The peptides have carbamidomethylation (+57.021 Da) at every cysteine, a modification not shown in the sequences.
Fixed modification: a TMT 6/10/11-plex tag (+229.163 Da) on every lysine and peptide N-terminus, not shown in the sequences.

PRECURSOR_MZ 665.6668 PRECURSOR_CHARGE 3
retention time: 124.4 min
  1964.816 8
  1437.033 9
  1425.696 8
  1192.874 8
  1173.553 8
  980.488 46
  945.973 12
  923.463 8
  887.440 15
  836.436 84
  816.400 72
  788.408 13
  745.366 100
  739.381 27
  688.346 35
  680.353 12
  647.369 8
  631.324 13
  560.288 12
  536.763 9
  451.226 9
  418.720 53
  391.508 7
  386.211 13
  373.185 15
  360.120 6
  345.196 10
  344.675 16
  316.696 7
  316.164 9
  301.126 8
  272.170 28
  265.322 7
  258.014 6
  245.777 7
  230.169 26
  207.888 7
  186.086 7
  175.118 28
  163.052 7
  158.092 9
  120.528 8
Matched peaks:
| m/z | ion |
|---|---|
| 158.092 | y1-NH3 |
| 175.118 | y1 |
| 186.086 | internal QG |
| 230.169 | cleaved tag |
| 386.211 | y4 |
| 418.720 | y8^2 |
| 451.226 | internal PPQQ |
| 560.288 | b4 |
| 631.324 | b5 |
| 688.346 | b6 |
| 739.381 | y7 |
| 745.366 | b7 |
| 788.408 | a8 |
| 816.400 | b8 |
| 836.436 | y8 |
| 887.440 | b9 |
| 923.463 | y9 |
| 980.488 | y10 |
Suggested sequence: SEGGAGGAAQGSPPQQGPGR, secure, 99%
Mods: only the fixed ones | Elemental formula: C78[13C]4H132N27[15N]O30 | Precursor mass error: +0.9 ppm | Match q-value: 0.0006 | Source protein: Uncharacterized protein (CHLRE_18g749797v5, A0A2K3CNK3) | Protein's organism: Chlamydomonas reinhardtii | Observed mass: 1993.979 Da

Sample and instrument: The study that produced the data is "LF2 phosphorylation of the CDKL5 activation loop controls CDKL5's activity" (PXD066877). The specimen is from Chlamydomonas reinhardtii. Sample details: method: TMT 6-plex, Q Exactive Plus. Enzymatic digestion was performed using trypsin. Ions fragmented via HCD.